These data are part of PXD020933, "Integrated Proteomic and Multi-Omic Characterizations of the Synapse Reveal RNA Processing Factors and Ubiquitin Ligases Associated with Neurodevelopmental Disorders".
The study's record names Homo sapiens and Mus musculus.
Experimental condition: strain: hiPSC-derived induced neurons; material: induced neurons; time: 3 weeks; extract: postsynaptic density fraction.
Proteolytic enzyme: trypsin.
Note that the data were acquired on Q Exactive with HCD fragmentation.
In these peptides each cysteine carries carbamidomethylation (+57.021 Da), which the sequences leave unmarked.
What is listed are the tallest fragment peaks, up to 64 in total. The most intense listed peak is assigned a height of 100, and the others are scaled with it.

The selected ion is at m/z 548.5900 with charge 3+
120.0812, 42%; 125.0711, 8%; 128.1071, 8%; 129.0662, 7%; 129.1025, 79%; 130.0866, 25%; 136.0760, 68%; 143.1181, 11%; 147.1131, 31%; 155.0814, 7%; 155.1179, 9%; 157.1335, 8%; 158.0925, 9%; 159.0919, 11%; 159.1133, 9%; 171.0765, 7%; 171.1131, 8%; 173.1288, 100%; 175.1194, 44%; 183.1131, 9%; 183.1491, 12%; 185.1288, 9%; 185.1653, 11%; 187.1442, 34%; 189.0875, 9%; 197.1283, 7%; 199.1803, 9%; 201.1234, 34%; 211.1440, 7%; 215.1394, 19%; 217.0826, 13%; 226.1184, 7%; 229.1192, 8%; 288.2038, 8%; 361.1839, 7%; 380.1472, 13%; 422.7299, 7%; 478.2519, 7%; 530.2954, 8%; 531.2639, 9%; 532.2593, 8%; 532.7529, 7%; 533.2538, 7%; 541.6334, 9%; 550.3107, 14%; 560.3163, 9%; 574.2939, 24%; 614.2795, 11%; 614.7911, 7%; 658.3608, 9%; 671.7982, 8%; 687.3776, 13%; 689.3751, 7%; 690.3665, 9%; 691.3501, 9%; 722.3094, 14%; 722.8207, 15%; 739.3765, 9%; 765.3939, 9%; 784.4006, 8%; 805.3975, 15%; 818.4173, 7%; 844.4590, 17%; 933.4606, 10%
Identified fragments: 173.1288 (a(2)) | 136.0760 (imm. Y) | 175.1194 (y(1)) | 201.1234 (b(2)) | 805.3975 (y(6)) | 380.1472 (int(TDY)) | 614.2795 (y(9) 2+) | 933.4606 (y(7)) | 691.3501 (y(5)) | 183.1131 (b(2)-H2O) | 158.0925 (y(1)-NH3) | 560.3163 (y(4)) | 671.7982 (y(10) 2+) | 533.2538 (y(8) 2+ iso1) | 532.7529 (y(8) 2+)
Rank 1: SLTDYMQNMEQKR
Certainty: secure
Mods: none; Molecular formula: C67H110N20O24S2; Calculated mass: 1642.7443 Da; Precursor mass error: +2.3 ppm; Bonds covered: 9 of 12; Neutral mass: 1642.748 Da; Residues the ladder does not order: S1-L2, E10-K12